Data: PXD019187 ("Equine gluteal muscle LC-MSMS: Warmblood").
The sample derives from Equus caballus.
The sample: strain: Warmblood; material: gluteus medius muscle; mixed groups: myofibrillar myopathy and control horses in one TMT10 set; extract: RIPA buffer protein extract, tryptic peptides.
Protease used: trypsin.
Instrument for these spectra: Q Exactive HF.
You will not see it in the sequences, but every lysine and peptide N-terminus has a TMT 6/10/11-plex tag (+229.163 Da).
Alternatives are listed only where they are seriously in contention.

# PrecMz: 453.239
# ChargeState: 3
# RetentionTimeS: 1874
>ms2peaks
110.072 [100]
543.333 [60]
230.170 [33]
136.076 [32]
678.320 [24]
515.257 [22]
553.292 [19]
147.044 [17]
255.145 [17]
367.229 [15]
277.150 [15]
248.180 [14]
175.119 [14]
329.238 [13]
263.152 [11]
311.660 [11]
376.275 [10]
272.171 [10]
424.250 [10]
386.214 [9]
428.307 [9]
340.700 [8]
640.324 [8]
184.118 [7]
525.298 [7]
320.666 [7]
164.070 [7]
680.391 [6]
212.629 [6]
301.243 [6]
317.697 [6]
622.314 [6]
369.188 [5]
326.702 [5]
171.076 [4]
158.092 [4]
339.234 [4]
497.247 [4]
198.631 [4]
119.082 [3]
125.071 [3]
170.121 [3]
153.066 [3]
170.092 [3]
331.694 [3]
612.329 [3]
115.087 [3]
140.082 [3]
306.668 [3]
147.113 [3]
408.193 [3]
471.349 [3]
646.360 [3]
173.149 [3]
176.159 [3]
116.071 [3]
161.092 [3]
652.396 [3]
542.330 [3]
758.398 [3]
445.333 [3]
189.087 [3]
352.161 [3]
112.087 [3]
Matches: {"VVDHYENPR": "confident"}
Calculated mass: 1356.6989 Da
Share of listed intensity explained: 61%
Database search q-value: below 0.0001
Observed mass: 1356.695 Da
Residues the ladder does not order: none
Interpreted peaks: imm H at 110.072, imm R-NH3 at 112.087, imm Y at 136.076, y1-NH3 at 158.092, y1 at 175.119, whole tag at 230.170, y2-NH3 at 255.145, y2 at 272.171, a1 at 301.243, b1 at 329.238, b4-H2O(2+) at 331.694, b4(2+) at 340.700, int(VDH) at 352.161, y3-NH3 at 369.188, y3 at 386.214, y6(2+) at 408.193, b2 at 428.307, y4-H2O at 497.247, y4 at 515.257, b3 at 543.333, a4 at 652.396, y5 at 678.320, b4 at 680.391